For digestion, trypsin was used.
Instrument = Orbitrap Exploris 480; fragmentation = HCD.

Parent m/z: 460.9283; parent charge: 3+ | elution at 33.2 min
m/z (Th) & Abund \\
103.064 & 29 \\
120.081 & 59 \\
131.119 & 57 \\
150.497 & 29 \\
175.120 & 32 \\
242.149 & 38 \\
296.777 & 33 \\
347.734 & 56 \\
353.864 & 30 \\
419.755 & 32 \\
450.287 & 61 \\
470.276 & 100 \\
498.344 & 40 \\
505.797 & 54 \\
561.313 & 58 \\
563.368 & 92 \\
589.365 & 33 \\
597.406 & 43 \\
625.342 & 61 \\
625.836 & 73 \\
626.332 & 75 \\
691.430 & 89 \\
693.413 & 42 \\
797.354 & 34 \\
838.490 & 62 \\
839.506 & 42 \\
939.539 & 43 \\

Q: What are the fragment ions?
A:
  175.120 y1+ +R
  450.287 y3+ +FK
  563.368 y4+ +L
  691.430 y5+ +Q
  838.490 y6+ +F
  419.755 y6++
  939.539 y7+ +T
  470.276 y7++
  505.797 y8++ +A
  242.149 b2+ +LQ
  561.313 y9-H2O++
  625.342 y10-H2O++
  625.836 y10-NH3++
  120.081 Imm-F
  626.332 y10-NH3++ isotope

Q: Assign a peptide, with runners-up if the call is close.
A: LQEATFQLFKR
Confidence: high, 99%